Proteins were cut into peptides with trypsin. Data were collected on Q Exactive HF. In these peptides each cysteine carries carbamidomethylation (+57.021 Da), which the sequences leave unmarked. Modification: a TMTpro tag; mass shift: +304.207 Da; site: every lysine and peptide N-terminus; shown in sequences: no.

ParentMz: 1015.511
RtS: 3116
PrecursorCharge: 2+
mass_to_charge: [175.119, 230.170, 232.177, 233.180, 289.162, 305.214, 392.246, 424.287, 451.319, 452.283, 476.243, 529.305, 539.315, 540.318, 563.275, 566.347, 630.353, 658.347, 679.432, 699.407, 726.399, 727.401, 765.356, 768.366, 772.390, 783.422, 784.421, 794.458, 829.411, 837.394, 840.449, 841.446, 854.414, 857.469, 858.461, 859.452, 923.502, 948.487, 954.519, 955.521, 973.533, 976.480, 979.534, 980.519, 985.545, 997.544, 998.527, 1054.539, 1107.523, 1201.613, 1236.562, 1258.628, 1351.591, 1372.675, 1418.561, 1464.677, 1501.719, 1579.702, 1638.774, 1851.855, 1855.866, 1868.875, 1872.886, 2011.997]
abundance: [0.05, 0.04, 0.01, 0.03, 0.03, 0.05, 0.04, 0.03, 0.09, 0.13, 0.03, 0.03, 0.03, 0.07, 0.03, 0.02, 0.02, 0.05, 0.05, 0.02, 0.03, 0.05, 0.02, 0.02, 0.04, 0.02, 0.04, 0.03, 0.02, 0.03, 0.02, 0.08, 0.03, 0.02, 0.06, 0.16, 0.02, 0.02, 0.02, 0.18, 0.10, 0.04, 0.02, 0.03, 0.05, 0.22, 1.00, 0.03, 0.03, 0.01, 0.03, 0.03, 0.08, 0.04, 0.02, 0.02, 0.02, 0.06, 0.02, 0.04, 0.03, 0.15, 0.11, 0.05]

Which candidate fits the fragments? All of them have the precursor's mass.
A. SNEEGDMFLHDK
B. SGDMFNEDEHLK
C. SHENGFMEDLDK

C, that is, SHENGFMEDLDK. For the b and y ions, the match counts are 6 for A, 4 for B and 22 for C.

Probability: 99%
Identified fragments:
451.319 → y1
566.347 → y2
679.432 → y3
794.458 → y4
923.502 → y5
1054.539 → y6
1201.613 → y7
1258.628 → y8
1372.675 → y9
1501.719 → y10
1638.774 → y11
392.246 → b1
529.305 → b2
658.347 → b3
772.390 → b4
829.411 → b5
976.480 → b6
1107.523 → b7
1236.562 → b8
1351.591 → b9
1464.677 → b10
1579.702 → b11
630.353 → a3
948.487 → a6
305.214 → whole tag